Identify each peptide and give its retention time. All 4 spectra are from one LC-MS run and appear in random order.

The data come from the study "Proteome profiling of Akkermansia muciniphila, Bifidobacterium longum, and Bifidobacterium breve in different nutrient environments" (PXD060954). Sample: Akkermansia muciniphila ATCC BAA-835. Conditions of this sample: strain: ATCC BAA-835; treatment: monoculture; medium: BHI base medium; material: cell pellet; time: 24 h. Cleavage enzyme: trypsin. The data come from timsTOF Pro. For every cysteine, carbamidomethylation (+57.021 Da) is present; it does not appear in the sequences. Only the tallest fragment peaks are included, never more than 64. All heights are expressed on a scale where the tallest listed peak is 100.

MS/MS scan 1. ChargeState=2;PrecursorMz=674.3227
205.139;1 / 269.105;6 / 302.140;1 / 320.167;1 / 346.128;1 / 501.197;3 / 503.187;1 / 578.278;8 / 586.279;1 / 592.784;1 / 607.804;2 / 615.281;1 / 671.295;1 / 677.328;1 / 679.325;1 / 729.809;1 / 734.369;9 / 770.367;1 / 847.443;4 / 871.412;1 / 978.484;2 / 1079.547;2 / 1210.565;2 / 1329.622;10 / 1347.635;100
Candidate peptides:
1. HMTMIGVTGTN[Deamidated]GK - strong, 85%
Explained peaks:
ion	m/z
b2	269.105
y3-NH3	302.140
b4	501.197
y6	578.278
b6	671.295
y8	734.369
b7	770.367
y9	847.443
b8	871.412
y10	978.484
y11	1079.547
y12	1210.565
p	1347.635
RT: 12.6 min

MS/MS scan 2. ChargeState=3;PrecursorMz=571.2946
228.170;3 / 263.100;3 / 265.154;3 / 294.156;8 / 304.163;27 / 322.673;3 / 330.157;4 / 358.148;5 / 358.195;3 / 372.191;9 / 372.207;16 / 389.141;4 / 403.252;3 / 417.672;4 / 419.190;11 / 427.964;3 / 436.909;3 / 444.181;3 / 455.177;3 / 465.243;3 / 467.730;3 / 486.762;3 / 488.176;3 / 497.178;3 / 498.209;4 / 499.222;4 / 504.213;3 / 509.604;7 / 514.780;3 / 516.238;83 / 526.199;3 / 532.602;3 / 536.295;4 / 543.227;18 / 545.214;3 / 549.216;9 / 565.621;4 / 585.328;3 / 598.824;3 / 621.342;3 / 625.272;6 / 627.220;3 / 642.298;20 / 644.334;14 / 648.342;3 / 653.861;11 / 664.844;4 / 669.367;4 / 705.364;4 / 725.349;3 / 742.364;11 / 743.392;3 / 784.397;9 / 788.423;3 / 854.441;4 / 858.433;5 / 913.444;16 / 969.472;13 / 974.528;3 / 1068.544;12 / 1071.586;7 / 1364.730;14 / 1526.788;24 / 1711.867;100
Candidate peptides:
1. GQYGHVVIDVKPN[Deamidated]ER - very strong, 99%
Explained peaks:
ion	m/z
internal VK	228.170
internal GHV	294.156
y2	304.163
y5^2	322.673
internal YGH	358.148
y6^2	372.207
b4-NH3	389.141
y3	419.190
y4-NH3	499.222
y13^3	509.604
y4	516.238
b5-NH3	526.199
b5	543.227
p-NH3^3	565.621
y10^2	585.328
b11^2	598.824
b6-NH3	625.272
b6	642.298
y5	644.334
y11^2	653.861
y6	743.392
b8	854.441
y7	858.433
b9	969.472
b10	1068.544
y13	1526.788
p	1711.867
RT: 12.2 min

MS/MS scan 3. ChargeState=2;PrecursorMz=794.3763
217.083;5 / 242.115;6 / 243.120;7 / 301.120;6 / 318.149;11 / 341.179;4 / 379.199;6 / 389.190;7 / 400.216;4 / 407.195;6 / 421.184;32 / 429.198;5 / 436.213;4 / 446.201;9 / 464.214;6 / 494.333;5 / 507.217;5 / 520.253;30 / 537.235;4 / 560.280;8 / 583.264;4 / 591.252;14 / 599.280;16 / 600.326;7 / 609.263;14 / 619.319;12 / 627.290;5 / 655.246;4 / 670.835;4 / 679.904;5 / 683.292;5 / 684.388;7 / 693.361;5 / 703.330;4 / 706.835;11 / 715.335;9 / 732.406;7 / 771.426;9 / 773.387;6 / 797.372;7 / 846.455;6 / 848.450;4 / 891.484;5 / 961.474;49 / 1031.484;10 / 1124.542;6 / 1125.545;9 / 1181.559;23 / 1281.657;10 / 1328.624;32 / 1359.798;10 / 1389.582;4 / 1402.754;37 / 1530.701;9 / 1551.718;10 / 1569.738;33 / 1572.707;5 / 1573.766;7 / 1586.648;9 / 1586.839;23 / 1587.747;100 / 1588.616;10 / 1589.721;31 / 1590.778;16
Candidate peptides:
1. GTTFGYN[Deamidated]NLVVDMR - strong, 90%
2. GTTFGYNN[Deamidated]LVVDMR - very weak, 5%
These differ only in where the modification sits.
Explained peaks (top candidate):
ion	m/z
b3-H2O	242.115
a4	379.199
b4	407.195
y3	421.184
b5-H2O	446.201
b5	464.214
y4	520.253
b6-H2O	609.263
y5	619.319
y12-NH3^2	706.835
y12^2	715.335
y6	732.406
y7	846.455
y8	961.474
y9	1124.542
y10	1181.559
y11	1328.624
y13	1530.701
p	1587.747
RT: 19.6 min

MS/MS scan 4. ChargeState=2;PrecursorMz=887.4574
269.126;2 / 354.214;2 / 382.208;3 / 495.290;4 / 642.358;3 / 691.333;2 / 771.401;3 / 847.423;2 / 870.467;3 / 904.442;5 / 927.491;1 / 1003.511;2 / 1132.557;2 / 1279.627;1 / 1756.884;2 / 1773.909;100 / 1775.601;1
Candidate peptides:
1. PGNILFEVGGVTESQAR - very strong, 99%
Explained peaks:
ion	m/z
b3	269.126
a4	354.214
b4	382.208
b5	495.290
b6	642.358
y6	691.333
b7	771.401
y8	847.423
b8	870.467
y9	904.442
b9	927.491
y10	1003.511
y11	1132.557
y12	1279.627
p	1773.909
RT: 20.6 min